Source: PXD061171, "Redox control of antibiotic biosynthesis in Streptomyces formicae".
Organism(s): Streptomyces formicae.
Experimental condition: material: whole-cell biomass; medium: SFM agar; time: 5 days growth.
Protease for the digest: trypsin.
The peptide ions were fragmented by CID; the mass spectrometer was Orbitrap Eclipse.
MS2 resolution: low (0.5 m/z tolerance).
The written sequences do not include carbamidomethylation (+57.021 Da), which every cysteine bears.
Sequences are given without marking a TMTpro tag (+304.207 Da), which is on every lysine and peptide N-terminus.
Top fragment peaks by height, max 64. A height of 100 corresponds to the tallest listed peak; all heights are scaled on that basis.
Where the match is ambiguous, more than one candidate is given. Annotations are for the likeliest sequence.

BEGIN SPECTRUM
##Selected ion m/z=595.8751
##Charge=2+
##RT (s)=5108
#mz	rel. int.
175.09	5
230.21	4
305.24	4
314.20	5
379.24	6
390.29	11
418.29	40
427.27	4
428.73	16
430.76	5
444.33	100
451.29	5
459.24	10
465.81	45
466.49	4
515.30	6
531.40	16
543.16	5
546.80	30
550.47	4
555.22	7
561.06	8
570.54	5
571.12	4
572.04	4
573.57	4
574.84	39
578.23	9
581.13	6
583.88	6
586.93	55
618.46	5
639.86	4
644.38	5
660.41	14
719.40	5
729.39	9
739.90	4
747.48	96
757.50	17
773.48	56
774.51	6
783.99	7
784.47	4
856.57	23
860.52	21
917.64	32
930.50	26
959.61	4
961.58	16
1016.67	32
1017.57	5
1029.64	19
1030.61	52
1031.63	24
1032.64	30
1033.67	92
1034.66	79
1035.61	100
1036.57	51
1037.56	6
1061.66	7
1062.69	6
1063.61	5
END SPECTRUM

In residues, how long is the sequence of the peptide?
8 residues long.

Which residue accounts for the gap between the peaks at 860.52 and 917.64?
Spacing 57.12 -> glycine (G), residue mass 57.02.

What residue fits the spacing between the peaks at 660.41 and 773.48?
Observed difference: 113.07. Matching residue: leucine or isoleucine (L/I). Residue mass: 113.08.

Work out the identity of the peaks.
175.09: y1; 444.33: y4; 660.41: y6; 773.48: y7; 418.29: b1; 531.40: b2; 618.46: b3; 747.48: b4; 860.52: b5; 917.64: b6; 1016.67: b7; 314.20: y3-NH3; 427.27: y4-NH3; 729.39: b4-H2O; 390.29: a1; 586.93: precursor-H2O²⁺; 774.51: y7 isotope; 1017.57: b7 isotope

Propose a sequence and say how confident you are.
ILSELGVR
How sure: secure

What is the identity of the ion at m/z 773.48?
The annotation at m/z 773.48 is y7, which stands for the last 7 residues (LSELGVR), charge 1+.